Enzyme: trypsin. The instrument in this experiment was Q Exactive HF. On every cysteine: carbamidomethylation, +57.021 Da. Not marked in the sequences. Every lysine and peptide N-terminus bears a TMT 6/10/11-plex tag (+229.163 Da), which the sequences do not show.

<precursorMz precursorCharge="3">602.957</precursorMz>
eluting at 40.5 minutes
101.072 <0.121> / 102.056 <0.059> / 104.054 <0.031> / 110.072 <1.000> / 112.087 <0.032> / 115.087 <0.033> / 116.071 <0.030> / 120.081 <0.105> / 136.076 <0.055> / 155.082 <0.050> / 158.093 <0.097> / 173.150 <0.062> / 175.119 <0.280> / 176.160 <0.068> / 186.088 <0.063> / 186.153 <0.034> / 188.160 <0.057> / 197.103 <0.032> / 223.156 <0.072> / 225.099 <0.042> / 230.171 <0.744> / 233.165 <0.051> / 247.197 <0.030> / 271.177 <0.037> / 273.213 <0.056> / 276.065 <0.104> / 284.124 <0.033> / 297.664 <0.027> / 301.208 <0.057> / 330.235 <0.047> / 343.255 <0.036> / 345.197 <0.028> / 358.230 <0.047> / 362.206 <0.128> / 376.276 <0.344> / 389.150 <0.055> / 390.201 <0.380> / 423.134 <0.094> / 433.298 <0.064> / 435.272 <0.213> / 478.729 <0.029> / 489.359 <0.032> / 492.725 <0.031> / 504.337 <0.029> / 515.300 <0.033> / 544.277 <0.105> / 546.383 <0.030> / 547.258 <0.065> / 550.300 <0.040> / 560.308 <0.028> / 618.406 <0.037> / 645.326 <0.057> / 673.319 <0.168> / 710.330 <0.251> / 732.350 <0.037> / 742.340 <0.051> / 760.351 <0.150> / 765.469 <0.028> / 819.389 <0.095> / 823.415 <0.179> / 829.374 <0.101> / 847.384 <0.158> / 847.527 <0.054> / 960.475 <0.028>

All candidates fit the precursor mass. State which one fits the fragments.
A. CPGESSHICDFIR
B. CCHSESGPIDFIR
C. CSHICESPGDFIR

A
Matching the b and y ions to the spectrum gives 12 for A, 4 for B and 4 for C.

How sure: 99%
Peak identities:
102.056	immonium E
110.072	immonium H
112.087	immonium R-NH3
120.081	immonium F
155.082	PG internal
158.093	y1-NH3+
175.119	y1+
197.103	SH-CO internal
225.099	SH internal
230.171	cleaved tag
271.177	y2-NH3+
276.065	CD internal
284.124	PGE internal
362.206	a1+
389.150	ICD internal
390.201	b1+
423.134	CDF internal
435.272	y3+
492.725	b7++
544.277	b3+
550.300	y4+
645.326	a4+
673.319	b4+
710.330	y5+
742.340	b5-H2O+
760.351	b5+
819.389	a6+
823.415	y6+
829.374	b6-H2O+
847.384	b6+
960.475	y7+